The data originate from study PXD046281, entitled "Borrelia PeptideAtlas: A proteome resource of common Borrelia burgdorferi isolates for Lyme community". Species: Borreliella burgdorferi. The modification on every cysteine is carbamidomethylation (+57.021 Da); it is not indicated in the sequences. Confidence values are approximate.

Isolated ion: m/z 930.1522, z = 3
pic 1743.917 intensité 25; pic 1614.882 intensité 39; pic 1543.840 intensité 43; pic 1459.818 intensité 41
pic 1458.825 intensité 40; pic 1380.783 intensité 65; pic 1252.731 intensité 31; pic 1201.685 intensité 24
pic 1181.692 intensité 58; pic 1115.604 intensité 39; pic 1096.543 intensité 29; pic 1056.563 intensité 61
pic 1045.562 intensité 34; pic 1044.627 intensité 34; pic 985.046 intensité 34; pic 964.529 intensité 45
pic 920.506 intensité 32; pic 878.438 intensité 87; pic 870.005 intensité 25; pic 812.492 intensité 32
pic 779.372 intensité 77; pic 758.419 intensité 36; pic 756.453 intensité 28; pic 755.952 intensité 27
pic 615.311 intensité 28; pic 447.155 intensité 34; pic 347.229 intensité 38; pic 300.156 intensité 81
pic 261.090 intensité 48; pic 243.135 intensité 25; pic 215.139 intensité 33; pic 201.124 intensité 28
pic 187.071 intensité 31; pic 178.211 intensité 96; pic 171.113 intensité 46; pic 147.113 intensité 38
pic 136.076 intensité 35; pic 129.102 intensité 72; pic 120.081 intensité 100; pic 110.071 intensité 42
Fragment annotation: 147.11 [y1+ +K], 347.23 [y3+ +TV], 1044.63 [y9+], 1181.69 [y10+ +H], 1252.73 [y11+ +A], 1380.78 [y13+ +GA], 1543.84 [y14+ +Y], 1614.88 [y15+ +A], 1743.92 [y16+ +E], 964.53 [y18++ +AL], 171.11 [b2+ +LG], 300.16 [b3+ +E], 129.10 [y1-H2O+], 812.49 [y7-H2O+], 920.51 [y17-NH3++], 1056.56 [y19-H2O++], 187.07 [internal GE], 201.12 [internal TV], 215.14 [internal TL], 243.14 [internal LE], 261.09 [internal EM], 447.16 [internal GEME], 110.07 [immonium H], 136.08 [immonium Y]
Call: LGEMEVW(+15.99)ALEAYGAAHTLQELLTVK (prob. 0.55) or LGEM(+15.99)EVWALEAYGAAHTLQELLTVK (prob. 0.35)
Neutral mass: 2787.435 Da